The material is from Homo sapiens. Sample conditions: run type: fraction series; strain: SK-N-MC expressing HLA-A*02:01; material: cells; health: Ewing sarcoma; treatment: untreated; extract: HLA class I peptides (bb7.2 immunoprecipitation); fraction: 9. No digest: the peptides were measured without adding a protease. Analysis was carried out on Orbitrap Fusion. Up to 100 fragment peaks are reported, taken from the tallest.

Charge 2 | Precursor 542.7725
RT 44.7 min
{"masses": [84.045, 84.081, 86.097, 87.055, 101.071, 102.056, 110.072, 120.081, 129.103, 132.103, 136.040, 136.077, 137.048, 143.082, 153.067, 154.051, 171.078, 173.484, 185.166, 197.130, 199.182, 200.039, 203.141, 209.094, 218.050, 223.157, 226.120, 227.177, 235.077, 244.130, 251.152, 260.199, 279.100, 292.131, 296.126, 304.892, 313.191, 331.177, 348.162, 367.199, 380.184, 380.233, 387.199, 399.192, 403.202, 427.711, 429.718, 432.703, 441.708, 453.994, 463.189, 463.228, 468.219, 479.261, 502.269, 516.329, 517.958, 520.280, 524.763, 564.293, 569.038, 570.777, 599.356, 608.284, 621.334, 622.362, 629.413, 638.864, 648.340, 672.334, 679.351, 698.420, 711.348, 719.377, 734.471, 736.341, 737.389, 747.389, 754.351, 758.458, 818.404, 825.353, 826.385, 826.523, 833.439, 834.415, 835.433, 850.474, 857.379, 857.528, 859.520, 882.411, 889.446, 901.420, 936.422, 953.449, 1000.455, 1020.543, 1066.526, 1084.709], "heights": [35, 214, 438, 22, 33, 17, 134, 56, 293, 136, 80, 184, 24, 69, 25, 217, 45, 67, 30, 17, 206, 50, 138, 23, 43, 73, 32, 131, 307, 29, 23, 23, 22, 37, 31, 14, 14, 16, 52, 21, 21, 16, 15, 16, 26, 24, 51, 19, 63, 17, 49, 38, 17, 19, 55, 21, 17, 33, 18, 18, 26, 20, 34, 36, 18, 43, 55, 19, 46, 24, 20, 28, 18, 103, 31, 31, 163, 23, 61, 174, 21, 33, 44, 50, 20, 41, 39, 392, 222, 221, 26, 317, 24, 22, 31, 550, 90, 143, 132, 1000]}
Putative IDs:
1. SM[+15.9949]IDKYQAL, firm, 99%
Mods: oxidation on M2
Calculated mass: 1083.5270 Da
Precursor error: +3.1 ppm
Protein match: Nardilysin (NRDC, O43847)
Species: Homo sapiens
Order not fixed by the main ion series: S1-M2, K5-Y6
Fragment ions: b8 (953.45); L/I immonium (86.10); y7 (850.47); b7 (882.41); b2 (235.08); K-17 immonium (84.08); Y immonium (136.08); y6 (737.39); y2 (203.14); y1 (132.10); y6-18 (719.38); b7^2+ (441.71); b6 (754.35); b3 (348.16); b4 (463.19); b2-64 (171.08); y5 (622.36); Q-17 immonium (84.05); internal IDKY (520.28); Q immonium (101.07); b6-18 (736.34); b8-17 (936.42); b8-64 (889.45); y7-17 (833.44); b7-18^2+ (432.70); b8-18^2+ (468.22); b4-64 (399.19); y3-18 (313.19)